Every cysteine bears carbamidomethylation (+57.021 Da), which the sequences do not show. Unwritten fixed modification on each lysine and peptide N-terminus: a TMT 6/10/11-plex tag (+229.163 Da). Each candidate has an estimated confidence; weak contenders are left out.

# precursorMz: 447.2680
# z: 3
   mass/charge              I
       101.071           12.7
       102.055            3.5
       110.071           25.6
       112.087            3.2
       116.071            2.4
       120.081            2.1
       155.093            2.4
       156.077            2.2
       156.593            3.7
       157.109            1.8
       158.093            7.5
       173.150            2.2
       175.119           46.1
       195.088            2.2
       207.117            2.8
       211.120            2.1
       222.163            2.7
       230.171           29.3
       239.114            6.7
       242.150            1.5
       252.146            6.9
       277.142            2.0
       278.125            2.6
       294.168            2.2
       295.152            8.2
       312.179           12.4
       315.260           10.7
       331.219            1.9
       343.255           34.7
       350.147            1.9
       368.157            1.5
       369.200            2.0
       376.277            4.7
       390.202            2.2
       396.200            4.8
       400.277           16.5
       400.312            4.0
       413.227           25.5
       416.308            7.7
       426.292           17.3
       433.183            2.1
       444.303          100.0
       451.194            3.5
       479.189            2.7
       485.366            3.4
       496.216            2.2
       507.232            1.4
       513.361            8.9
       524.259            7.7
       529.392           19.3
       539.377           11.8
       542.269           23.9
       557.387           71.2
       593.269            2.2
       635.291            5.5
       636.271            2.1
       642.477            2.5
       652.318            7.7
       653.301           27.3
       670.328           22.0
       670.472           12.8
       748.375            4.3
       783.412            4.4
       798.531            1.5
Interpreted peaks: y1 175.12, y2 312.18, y2^2 156.59, y3 413.23, y3^2 207.12, y4 542.27, y5 670.33, y6 783.41, b1 343.26, b2 444.30, b3 557.39, b4 670.47, b5 798.53, y1-18 157.11, y1-17 158.09, y2-18 294.17, y2-17 295.15, y3-17 396.20, y4-18 524.26, y5-18 652.32, y5-17 653.30, b2-18 426.29, b3-18 539.38, a1 315.26, a2 416.31, a3 529.39, a4 642.48, internal-TH-28 211.12, internal-TH 239.11, internal-LQ 242.15, internal-ETH-18 350.15, internal-ETH 368.16, internal-QETH 496.22, immonium Q 101.07, immonium E 102.06, immonium H 110.07, immonium R-17 112.09, cleaved tag 230.17
Rank 1: LTLLQETHR
Posterior probability: 99%
Mods: only the fixed ones | Share of listed intensity explained: 86% | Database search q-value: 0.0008 | Observed mass: 1338.782 Da | Order taken from the database: none

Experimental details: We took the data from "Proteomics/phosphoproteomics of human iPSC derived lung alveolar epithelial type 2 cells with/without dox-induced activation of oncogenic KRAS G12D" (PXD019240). The material is from Homo sapiens. Sample details: strain: iPSC line with NKX2-1 GFP and SFTPC tdTomato reporters; material: iPSC-derived alveolar epithelial type 2 cells; genotype: doxycycline-inducible KRAS G12D in AAVS1; extract: whole proteome; tmt mix: doxycycline vs vehicle. The digestion used trypsin. Acquisition was done on Q Exactive HF-X. Multiply charged fragments may be listed at their singly charged m/z, since the data were charge-deconvoluted.